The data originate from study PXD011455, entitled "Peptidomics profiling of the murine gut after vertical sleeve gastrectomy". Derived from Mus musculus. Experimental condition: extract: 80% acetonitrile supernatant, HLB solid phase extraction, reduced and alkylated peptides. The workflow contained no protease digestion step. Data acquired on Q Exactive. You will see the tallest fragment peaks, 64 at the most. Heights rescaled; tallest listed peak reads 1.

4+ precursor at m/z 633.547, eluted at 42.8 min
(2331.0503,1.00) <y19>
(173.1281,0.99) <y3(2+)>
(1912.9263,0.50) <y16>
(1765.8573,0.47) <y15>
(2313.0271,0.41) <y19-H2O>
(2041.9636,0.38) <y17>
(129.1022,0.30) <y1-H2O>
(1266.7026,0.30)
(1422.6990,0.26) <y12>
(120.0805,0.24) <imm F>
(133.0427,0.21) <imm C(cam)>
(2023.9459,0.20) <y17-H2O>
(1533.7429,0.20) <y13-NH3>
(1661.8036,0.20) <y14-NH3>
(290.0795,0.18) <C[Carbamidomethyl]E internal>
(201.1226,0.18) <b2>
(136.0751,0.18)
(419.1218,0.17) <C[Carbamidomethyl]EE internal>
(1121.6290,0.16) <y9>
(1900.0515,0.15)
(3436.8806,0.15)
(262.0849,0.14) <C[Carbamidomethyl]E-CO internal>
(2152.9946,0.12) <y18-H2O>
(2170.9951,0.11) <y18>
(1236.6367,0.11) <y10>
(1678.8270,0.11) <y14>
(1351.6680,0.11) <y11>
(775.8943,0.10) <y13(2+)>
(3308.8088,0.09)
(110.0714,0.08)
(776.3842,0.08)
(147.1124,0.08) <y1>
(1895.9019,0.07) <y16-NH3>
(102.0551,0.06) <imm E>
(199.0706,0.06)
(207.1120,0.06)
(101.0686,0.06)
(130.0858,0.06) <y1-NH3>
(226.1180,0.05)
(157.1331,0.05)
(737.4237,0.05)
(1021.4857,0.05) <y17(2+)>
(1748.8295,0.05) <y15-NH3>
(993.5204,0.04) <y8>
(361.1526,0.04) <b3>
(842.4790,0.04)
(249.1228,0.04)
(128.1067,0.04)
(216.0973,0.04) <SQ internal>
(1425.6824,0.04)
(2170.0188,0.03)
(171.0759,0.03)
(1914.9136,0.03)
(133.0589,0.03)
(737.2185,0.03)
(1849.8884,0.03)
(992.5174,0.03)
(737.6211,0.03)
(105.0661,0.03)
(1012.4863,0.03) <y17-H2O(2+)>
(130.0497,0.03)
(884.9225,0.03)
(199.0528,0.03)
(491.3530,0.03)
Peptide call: SIC[Carbamidomethyl]EEFSQQADDKGC[Carbamidomethyl]FRQVVK
Confidence: firm
Mods: carbamidomethylation on C3 and carbamidomethylation on C15; Monoisotopic mass: 2530.1581 Da; Explained intensity: 80%; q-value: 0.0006; Taxon: Mus musculus; Precursor neutral mass: 2530.159 Da; Order not fixed by the main ion series: S1-I2, G14-Q18